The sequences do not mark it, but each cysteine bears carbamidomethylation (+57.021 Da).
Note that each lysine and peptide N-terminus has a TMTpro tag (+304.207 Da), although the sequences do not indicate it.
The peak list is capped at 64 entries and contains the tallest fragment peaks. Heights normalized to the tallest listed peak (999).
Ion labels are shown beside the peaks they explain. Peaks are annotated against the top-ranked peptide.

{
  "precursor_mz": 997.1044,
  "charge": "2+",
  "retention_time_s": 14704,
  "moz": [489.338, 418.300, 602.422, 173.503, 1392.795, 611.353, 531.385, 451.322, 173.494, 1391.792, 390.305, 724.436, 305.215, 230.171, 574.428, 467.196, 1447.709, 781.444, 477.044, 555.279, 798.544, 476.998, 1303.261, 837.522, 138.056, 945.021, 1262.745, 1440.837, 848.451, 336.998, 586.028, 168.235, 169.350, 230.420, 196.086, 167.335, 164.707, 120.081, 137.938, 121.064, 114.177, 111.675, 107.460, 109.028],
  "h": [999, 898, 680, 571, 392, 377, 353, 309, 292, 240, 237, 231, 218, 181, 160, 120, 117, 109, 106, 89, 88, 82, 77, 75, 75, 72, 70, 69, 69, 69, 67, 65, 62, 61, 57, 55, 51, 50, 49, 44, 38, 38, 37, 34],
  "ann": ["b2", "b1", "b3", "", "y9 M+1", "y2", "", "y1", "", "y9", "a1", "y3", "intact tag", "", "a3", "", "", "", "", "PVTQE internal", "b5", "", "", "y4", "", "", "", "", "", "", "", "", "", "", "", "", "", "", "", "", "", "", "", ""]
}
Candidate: IAIPVTQELICK [firm, 99%]
Elemental formula: C78[13C]14H159N17[15N]4O24S
Precursor error: +0.2 ppm
Matched intensity: 61%
Bond coverage: 8 of 11
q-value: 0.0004
Protein: Inositol 1,4,5-trisphosphate-gated calcium channel ITPR3 (Itpr3, P70227)
Organism: Mus musculus
Order taken from the database: P4-V5, T6-E8

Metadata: Material from Mus musculus was analysed. Proteins were cut into peptides with trypsin. Fragmentation was carried out by HCD, with Orbitrap Fusion as the instrument.